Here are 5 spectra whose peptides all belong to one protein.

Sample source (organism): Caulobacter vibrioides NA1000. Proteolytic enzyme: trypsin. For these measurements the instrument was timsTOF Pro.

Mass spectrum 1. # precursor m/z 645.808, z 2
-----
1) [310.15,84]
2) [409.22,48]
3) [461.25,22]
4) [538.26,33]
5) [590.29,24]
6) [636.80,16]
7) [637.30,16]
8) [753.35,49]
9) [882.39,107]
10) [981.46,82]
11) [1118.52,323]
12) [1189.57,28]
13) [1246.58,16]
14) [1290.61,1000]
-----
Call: TAHVEYETANR (confidence 99%)
Assigned peaks: 310.15 b3, 409.22 b4, 461.25 y4, 538.26 b5, 590.29 y5, 636.80 precursor-18^2, 637.30 precursor-17^2, 753.35 y6, 882.39 y7, 981.46 y8, 1118.52 y9, 1189.57 y10, 1290.61 precursor

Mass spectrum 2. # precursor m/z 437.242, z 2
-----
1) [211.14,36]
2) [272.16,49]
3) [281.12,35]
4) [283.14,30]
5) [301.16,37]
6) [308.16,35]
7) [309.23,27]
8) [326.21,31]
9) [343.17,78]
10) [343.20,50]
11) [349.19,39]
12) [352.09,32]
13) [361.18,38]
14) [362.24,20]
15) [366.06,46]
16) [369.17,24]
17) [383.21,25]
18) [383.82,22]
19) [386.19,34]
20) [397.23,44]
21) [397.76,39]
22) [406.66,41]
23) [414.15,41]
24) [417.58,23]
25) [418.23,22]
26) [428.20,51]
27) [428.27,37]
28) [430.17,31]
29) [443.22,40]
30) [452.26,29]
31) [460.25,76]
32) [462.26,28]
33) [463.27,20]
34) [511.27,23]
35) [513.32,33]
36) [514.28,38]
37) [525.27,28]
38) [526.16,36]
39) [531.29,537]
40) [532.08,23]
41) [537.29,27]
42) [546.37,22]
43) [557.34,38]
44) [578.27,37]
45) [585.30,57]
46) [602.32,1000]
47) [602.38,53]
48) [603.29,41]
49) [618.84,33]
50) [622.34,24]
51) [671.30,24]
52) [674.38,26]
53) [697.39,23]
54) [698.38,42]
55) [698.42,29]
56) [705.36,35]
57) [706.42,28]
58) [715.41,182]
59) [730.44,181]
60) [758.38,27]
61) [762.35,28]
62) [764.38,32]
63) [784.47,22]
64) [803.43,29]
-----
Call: SALAAVEGR (confidence 99%)
Assigned peaks: 272.16 b3, 343.17 y3-18, 343.20 b4, 361.18 y3, 443.22 y4-17, 460.25 y4, 531.29 y5, 585.30 y6-17, 602.32 y6, 698.38 y7-17, 715.41 y7

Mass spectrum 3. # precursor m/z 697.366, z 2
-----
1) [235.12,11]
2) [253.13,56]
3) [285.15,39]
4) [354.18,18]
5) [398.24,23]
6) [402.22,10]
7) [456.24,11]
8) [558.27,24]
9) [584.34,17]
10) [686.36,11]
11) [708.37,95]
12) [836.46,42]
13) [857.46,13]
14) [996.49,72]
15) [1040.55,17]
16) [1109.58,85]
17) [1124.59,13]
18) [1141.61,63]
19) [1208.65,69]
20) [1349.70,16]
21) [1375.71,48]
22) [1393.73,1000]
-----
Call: GQVLC[+57.0215]KPGSITPH (confidence 99%)
Assigned peaks: 235.12 y2-18, 253.13 y2, 285.15 b3, 354.18 y3, 398.24 b4, 402.22 internal LC[+57.0215]K, 456.24 internal PGSIT, 558.27 b5, 686.36 b6, 708.37 y7, 836.46 y8, 996.49 y9, 1040.55 b10, 1109.58 y10, 1141.61 b11, 1208.65 y11, 1393.73 precursor

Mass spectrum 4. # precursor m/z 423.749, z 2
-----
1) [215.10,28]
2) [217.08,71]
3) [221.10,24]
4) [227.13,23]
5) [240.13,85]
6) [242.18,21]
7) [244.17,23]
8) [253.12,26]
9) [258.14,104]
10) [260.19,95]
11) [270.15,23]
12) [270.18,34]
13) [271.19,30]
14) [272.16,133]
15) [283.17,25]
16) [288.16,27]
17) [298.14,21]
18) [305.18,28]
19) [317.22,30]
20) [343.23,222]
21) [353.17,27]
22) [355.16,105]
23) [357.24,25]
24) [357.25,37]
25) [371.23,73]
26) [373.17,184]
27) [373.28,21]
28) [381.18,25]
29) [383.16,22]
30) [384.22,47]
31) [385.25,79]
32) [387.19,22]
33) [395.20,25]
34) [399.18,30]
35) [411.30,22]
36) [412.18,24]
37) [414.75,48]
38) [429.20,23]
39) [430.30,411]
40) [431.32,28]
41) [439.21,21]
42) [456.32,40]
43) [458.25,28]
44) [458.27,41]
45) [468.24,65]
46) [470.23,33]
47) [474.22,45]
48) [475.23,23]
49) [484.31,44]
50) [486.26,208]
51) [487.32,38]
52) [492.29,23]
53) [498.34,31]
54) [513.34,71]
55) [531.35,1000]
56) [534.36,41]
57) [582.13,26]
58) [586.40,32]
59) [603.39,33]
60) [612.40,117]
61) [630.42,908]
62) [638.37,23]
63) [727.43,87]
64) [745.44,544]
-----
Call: TDVTGIIK (confidence 99%)
Assigned peaks: 215.10 internal DV, 217.08 b2, 242.18 y2-18, 260.19 y2, 288.16 a3, 298.14 b3-18, 371.23 internal VTGI, 373.17 internal DVTG, 373.28 y3, 385.25 internal TGII, 399.18 b4-18, 414.75 precursor-18^2, 430.30 y4, 474.22 b5, 513.34 y5-18, 531.35 y5, 612.40 y6-18, 630.42 y6, 727.43 y7-18, 745.44 y7

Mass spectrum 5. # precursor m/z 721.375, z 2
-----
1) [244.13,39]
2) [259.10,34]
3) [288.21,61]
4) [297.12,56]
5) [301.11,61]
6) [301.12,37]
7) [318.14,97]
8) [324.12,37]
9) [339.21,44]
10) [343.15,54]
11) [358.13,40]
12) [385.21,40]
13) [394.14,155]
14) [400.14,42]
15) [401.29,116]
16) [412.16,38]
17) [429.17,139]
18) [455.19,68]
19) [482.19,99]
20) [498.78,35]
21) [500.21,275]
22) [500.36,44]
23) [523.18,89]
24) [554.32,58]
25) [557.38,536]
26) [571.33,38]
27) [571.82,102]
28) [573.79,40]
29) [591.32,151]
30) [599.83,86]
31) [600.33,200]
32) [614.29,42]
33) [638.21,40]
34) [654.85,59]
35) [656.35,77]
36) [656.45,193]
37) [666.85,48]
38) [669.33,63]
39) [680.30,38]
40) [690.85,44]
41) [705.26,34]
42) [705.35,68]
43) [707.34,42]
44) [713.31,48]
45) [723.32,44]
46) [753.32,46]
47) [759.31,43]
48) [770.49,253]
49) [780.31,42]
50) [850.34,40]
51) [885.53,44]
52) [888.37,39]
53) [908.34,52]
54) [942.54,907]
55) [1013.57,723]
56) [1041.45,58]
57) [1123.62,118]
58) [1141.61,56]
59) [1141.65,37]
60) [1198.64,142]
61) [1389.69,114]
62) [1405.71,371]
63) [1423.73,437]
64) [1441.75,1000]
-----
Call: DQGQAGDNVGVLLR (confidence 99%)
Assigned peaks: 288.21 y2, 301.12 b3, 358.13 internal AGDN, 401.29 y3, 429.17 b4, 482.19 b5-18, 498.78 y10-17^2, 500.21 b5, 500.36 y4, 557.38 y5, 571.33 y11^2, 591.32 y12-17^2, 599.83 y12^2, 654.85 y13-18^2, 656.45 y6, 770.49 y7, 885.53 y8, 942.54 y9, 1013.57 y10, 1041.45 b11, 1123.62 y11-18, 1141.65 y11, 1198.64 y12, 1441.75 precursor

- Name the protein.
  Elongation factor Tu (tufA, Q99QM0).

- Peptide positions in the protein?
  TAHVEYETANR (65-75), SALAAVEGR (174-182), DQGQAGDNVGVLLR (269-282), GQVLCKPGSITPH (292-304), TDVTGIIK (338-345).

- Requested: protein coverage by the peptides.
  14% coverage, from 55 of 396 residues.